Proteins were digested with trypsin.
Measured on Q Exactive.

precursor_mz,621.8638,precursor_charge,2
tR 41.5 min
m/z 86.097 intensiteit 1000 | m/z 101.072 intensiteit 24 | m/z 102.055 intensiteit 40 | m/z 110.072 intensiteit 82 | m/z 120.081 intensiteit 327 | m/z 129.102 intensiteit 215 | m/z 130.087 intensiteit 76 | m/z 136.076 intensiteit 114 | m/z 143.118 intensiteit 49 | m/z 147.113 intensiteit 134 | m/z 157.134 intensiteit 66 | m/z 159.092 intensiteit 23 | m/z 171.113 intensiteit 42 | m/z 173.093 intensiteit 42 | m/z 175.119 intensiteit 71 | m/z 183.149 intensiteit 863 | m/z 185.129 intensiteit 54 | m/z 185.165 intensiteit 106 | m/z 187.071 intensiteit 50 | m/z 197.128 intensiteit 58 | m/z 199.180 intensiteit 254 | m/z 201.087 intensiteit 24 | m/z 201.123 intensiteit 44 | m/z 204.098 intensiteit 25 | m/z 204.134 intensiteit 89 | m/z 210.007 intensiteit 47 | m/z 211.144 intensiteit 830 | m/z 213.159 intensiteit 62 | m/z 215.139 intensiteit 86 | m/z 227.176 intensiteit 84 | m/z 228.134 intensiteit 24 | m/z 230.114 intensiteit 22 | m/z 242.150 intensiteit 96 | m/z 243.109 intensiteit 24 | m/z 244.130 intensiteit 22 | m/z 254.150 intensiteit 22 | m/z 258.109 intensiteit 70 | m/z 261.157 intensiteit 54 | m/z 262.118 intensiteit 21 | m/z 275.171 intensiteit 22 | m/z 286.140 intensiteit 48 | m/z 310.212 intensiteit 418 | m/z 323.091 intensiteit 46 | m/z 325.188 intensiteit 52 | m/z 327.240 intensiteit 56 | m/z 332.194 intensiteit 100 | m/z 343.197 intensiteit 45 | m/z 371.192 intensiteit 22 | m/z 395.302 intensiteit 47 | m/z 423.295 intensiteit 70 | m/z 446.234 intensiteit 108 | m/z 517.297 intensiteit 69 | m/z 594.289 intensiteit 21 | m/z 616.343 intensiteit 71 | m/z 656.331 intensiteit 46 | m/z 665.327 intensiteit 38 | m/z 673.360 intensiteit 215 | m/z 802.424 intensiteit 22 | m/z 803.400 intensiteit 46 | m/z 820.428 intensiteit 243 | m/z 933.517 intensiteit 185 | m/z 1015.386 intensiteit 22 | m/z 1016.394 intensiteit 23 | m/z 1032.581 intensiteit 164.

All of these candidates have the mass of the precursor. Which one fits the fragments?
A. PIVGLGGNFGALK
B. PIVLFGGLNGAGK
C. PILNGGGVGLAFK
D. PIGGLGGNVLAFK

Best fit: B
In terms of matched b and y ions, the counts are 6 for A, 13 for B, 3 for C and 4 for D.

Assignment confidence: firm, 99%
Fragment assignments: {"86.10": "imm L/I", "183.15": "a2", "211.14": "b2", "310.21": "b3", "120.08": "imm F", "820.43": "y9", "673.36": "y8", "129.10": "y1-H2O", "933.52": "y10", "1032.58": "y11", "147.11": "y1", "446.23": "y5", "185.17": "internal IV-CO", "332.19": "y4", "204.13": "y2", "130.09": "y1-NH3", "616.34": "y7", "423.30": "b4", "213.16": "internal IV", "261.16": "internal LF", "143.12": "internal GL-CO", "395.30": "a4", "656.33": "y8-NH3", "803.40": "y9-NH3", "171.11": "internal GL", "228.13": "internal LN", "243.11": "internal NGA", "275.17": "y3", "262.12": "internal FGG"}